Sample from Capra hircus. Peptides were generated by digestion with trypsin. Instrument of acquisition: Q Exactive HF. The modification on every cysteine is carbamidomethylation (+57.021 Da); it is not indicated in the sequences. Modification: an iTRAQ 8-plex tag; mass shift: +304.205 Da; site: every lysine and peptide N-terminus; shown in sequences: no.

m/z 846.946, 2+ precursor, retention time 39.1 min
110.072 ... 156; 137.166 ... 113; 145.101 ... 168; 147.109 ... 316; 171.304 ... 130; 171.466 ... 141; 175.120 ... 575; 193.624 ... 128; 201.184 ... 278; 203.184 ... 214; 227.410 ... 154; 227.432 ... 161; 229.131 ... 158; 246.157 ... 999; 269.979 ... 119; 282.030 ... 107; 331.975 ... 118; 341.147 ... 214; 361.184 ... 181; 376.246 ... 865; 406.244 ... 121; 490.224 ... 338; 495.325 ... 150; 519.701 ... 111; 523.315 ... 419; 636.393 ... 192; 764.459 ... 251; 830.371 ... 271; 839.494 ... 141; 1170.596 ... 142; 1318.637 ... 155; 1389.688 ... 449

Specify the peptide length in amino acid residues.
Peptide length = 12 residues.

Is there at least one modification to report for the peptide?
No, nothing to report.

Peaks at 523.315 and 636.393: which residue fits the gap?
Between the peaks lies a gap of 113.078, matching leucine or isoleucine (L/I), for which the residue mass is 113.084.

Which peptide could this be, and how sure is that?
* AFIQVPQDEDAR [confident]

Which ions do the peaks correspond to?
175.120: y1, 229.131: y2-NH3, 246.157: y2, 341.147: PQD internal, 361.184: y3, 376.246: b1, 490.224: y4, 495.325: a2, 523.315: b2, 636.393: b3, 764.459: b4, 830.371: y7, 1170.596: y10

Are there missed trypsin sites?
Missed sites: 0.

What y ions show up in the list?
y1, y2, y3, y4, y7 and y10.

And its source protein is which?
Staphylococcal nuclease domain-containing protein (SND1, A0A452FU71), residues 799 to 810; it is shared, with other genes numbering 5.